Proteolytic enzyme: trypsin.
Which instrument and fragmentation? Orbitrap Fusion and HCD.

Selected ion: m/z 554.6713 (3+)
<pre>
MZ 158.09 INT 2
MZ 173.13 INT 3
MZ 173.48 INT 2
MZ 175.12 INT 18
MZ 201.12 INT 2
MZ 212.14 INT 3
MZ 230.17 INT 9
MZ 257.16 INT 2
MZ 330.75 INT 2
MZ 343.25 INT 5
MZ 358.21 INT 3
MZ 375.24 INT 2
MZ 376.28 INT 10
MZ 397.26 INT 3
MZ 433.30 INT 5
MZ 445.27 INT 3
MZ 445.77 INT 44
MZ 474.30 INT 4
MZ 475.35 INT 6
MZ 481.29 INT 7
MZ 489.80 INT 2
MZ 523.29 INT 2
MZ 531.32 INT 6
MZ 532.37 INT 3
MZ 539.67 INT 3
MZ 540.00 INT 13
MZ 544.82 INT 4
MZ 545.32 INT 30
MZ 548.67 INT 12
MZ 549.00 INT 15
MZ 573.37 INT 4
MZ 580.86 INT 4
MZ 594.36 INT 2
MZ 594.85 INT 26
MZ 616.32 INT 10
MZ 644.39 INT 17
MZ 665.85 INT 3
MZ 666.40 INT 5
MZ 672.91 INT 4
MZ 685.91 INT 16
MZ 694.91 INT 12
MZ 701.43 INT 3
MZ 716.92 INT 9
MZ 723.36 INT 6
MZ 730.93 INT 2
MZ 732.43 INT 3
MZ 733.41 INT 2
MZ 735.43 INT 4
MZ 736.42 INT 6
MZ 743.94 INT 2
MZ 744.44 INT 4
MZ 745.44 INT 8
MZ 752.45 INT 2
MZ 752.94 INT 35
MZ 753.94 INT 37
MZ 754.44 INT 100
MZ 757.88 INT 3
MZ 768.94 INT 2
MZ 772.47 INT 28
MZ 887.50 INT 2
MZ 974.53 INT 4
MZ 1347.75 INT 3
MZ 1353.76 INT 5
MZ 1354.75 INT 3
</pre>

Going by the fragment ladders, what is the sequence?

The precursor, m/z 554.6713 with charge state 3+, has neutral mass 1660.992 Da.

y series, read from the C-terminus, beginning at water plus a proton (19.018):
y1 175.12: +156.10 = R
y3 375.24: +200.12 = a gap that fits L/I + S, or T + V (order open)
y4 474.30: +99.06 = V
y5 573.37: +99.07 = V
y6 701.43: +128.06 = Q
y7 772.47: +71.04 = A
y8 887.50: +115.03 = D
y9 974.53: +87.03 = S
MH+ minus the last y ion: 687.47 = a gap that fits K(+229.16) + T, after taking off the terminal +229.16 (order open)

What the steps support is (687.47 Da)SDAQVV(200.12 Da)R; they leave the rest open.

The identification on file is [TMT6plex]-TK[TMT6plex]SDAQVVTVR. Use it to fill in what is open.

The gap of 687.47 is [TMT6plex]-TK[TMT6plex], calculated 687.469.
The gap of 200.12 is TV, calculated 200.116.
The peptide's calculated mass is 1660.988 Da.

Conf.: very strong, 99%
Matched peaks:
- 158.09: y1-NH3
- 173.13: internal VT-CO
- 175.12: y1
- 201.12: internal VT
- 230.17: cleaved tag
- 257.16: y2-NH3
- 358.21: y3-NH3
- 375.24: y3
- 445.77: b4^2+
- 474.30: y4
- 481.29: b5^2+
- 545.32: b6^2+
- 548.67: p-H2O^3+
- 549.00: p-NH3^3+
- 573.37: y5
- 594.85: b7^2+
- 644.39: b8^2+
- 666.40: y10^2+
- 685.91: b9-H2O^2+
- 694.91: b9^2+
- 701.43: y6
- 735.43: b10-H2O^2+
- 772.47: y7
- 887.50: y8
- 974.53: y9